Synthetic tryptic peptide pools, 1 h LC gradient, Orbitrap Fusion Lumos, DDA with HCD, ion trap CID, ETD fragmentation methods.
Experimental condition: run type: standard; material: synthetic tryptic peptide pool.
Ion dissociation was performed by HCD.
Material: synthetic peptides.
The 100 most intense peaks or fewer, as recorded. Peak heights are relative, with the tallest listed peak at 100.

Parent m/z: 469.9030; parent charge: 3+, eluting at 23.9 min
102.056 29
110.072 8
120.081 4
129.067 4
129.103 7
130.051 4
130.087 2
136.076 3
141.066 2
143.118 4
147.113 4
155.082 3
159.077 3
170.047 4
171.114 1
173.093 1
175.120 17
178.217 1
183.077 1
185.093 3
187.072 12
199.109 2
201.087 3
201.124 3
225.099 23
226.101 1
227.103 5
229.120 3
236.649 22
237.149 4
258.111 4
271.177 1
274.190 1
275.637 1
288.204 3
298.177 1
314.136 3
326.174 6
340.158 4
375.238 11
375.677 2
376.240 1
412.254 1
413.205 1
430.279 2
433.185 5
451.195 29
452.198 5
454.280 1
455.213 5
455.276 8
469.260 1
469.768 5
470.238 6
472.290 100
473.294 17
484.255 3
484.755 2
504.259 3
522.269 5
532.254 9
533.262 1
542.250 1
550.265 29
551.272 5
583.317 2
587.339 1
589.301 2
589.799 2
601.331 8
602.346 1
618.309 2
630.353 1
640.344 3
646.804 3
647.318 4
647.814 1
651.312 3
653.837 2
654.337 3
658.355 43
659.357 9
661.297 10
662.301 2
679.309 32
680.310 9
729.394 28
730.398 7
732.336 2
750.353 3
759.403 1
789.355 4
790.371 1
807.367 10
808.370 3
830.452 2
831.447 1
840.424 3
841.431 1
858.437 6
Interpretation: HSPEVEAGEPSLR 0.99
Modified residues: none; Theoretical neutral mass: 1406.6790 Da; Error: +5.8 ppm; Bond coverage: 10 of 12; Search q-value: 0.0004; Neutral mass: 1406.687 Da
Fragment assignments: 472.290 -> y(4); 658.355 -> y(6); 679.309 -> b(6); 451.195 -> b(4); 550.265 -> b(5); 102.056 -> imm E; 729.394 -> y(7); 225.099 -> b(2); 236.649 -> y(4)++; 473.294 -> y(4) isotope; 175.120 -> y(1); 187.072 -> int. GE; 375.238 -> y(3); 661.297 -> b(6)-H2O; 807.367 -> b(8); 680.310 -> b(6) isotope; 532.254 -> b(5)-H2O; 659.357 -> y(6) isotope; 110.072 -> imm H; 601.331 -> y(5); 730.398 -> y(7) isotope; 326.174 -> int. PEV; 858.437 -> y(8); 433.185 -> b(4)-H2O; 551.272 -> b(5) isotope; 522.269 -> a(5); 227.103 -> int. PE; 455.213 -> int. PEVE; 452.198 -> b(4) isotope; 129.067 -> int. AG; 258.111 -> int. EAG; 340.158 -> b(6)++; 789.355 -> b(8)-H2O; 237.149 -> y(4)++ isotope; 840.424 -> y(8)-H2O; 288.204 -> y(2); 314.136 -> int. SPE; 750.353 -> b(7); 159.077 -> int. GE-CO; 185.093 -> int. SP; 651.312 -> a(6); 808.370 -> b(8) isotope; 201.087 -> int. EA; 640.344 -> y(6)-H2O; 201.124 -> int. SL; 229.120 -> int. EV; 662.301 -> b(6)-H2O isotope; 732.336 -> b(7)-H2O; 375.677 -> b(7)++; 199.109 -> int. PE-CO; 183.077 -> int. EA-H2O; 271.177 -> y(2)-NH3; 298.177 -> int. PSL; 454.280 -> y(4)-H2O; 413.205 -> int. SPEV; 275.637 -> b(5)++; 790.371 -> b(8)-H2O isotope; 226.101 -> b(2) isotope; 376.240 -> y(3) isotope; 841.431 -> y(8)-H2O isotope; 173.093 -> int. EA-CO; 533.262 -> b(5)-H2O isotope